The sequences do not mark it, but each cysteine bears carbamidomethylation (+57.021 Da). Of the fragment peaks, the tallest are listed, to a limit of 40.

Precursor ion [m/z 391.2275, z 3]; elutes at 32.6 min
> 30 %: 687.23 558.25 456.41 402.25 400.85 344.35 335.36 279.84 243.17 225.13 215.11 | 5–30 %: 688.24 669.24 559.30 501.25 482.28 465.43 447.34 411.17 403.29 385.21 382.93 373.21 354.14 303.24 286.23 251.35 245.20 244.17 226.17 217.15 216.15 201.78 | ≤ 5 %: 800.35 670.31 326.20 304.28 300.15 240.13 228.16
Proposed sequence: ELELEGVVKR
Confidence: very strong
PTMs: none
Theoretical neutral mass: 1170.6608 Da
Protein match: Uncharacterized HTH-type transcriptional regulator YvaP (yvaP, O32238)
Location: 57-66
Precursor neutral mass: 1170.661 Da
What each peak is: 201.78 [y_3++], 215.11 [a_2], 225.13 [b_2-H2O], 243.17 [b_2], 251.35 [y_4++], 279.84 [y_5++], 286.23 [y_2-NH3], 303.24 [y_2], 344.35 [y_6++], 354.14 [b_3-H2O], 400.85 [y_7++], 402.25 [y_3], 403.29 [y_3 M+1], 465.43 [y_8++], 501.25 [y_4], 558.25 [y_5], 559.30 [y_5 M+1], 687.23 [y_6], 688.24 [y_6 M+1], 800.35 [y_7]

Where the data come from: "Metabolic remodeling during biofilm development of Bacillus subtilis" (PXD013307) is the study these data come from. In terms of species, the sample is from Bacillus subtilis subsp. subtilis NCIB 3610 = ATCC 6051 = DSM 10. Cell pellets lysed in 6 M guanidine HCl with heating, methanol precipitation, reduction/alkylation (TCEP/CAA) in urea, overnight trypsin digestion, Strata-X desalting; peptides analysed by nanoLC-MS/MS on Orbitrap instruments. Proteins were proteolysed with trypsin. The fragments were produced by HCD. Low-resolution MS/MS; allow 0.5 m/z on fragment masses.